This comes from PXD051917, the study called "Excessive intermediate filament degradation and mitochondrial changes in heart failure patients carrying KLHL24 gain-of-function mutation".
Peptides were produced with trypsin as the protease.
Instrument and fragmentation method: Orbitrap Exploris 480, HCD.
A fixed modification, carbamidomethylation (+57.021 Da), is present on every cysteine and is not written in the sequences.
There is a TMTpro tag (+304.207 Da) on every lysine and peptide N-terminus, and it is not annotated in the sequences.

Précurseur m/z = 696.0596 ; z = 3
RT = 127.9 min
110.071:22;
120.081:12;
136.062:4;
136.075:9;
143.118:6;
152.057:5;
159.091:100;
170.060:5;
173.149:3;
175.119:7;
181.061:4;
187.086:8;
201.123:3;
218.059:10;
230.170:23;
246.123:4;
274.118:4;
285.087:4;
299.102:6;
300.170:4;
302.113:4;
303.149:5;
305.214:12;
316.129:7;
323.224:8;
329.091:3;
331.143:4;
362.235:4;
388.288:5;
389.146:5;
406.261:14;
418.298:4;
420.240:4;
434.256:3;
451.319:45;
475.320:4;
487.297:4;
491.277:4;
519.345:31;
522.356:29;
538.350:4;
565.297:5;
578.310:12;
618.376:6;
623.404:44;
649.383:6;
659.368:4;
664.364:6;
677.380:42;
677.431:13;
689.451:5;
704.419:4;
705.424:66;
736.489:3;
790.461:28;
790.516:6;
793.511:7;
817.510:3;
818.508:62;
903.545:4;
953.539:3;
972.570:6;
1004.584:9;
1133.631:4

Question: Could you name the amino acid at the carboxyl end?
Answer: Lysine, written K.

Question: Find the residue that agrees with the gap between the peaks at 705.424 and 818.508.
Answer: gap=113.084; residue=leucine or isoleucine (L/I); residue mass=113.084

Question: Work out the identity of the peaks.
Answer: 451.319 y1; 522.356 y2; 623.404 y3; 736.489 y4; 793.511 y5; 953.539 y6; 406.261 b1; 519.345 b2; 705.424 b3; 818.508 b4; 1004.584 b5; 1133.631 b6; 677.431 a3; 790.516 a4; 218.059 int(CG); 300.170 int(LW); 316.129 int(WE); 331.143 int(CGI); 159.091 imm(W); 305.214 intact tag

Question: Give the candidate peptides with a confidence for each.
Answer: TLWIWECGITAK, secure

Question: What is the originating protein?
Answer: Ribonuclease inhibitor (RNH1, P13489), residues 260 to 271.

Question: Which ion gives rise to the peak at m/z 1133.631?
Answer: m/z 1133.631: b6, the first 6 residues (TLWIWE), charge 1+.

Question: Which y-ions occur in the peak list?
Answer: y1, y2, y3, y4, y5 and y6.